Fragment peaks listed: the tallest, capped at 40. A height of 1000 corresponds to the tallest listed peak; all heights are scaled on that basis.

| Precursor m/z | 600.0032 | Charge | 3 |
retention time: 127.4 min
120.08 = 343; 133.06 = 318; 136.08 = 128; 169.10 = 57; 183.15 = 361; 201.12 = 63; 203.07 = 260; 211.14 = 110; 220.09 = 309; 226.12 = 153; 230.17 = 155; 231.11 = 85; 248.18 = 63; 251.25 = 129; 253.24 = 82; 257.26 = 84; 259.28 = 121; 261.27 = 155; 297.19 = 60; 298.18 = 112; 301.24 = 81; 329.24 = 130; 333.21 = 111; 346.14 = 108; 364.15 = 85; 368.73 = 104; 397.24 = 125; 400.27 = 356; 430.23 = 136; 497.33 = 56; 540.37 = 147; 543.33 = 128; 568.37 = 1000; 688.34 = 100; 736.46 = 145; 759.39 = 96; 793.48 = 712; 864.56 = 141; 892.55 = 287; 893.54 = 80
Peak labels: 120.08 -> immonium F, 133.06 -> y1, 169.10 -> internal-AP, 183.15 -> internal-IP-CO, 201.12 -> internal-IS, 203.07 -> y2-NH3, 211.14 -> internal-IP, 220.09 -> y2, 226.12 -> internal-PAG, 230.17 -> intact tag, 298.18 -> internal-PIS, 301.24 -> a1, 329.24 -> b1, 346.14 -> internal-FTD-H2O, 364.15 -> internal-FTD, 400.27 -> b2, 430.23 -> y4, 497.33 -> b3, 540.37 -> a4, 568.37 -> b4, 736.46 -> b6, 759.39 -> y7, 793.48 -> b7, 892.55 -> b8
Candidates:
* (tmt)-VAPAPAGVFTDIPISN | very high, 99%
Modified residues: a TMT 6/10/11-plex tag on the N-terminus
Calculated mass: 1796.9875 Da
Intensity explained: 77%
Backbone bonds with an ion: 11 of 15
From protein: Dihydrolipoyllysine-residue acetyltransferase component of pyruvate dehydrogenase complex, mitochondrial (Dlat, Q8BMF4)
Organism: Mus musculus

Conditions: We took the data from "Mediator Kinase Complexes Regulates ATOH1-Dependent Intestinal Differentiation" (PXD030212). This one is from Mus musculus. Organoids lysed in NTEN buffer with protease/phosphatase inhibitors; immunoprecipitation with MED1, MED12, ARID1A or IgG on Protein A/G Dynabeads; TMT isobaric labelling; MS2 acquisition on Orbitrap Exploris 480. Sample details: material: small intestinal organoids. enzyme=trypsin. The data come from Orbitrap Exploris 480.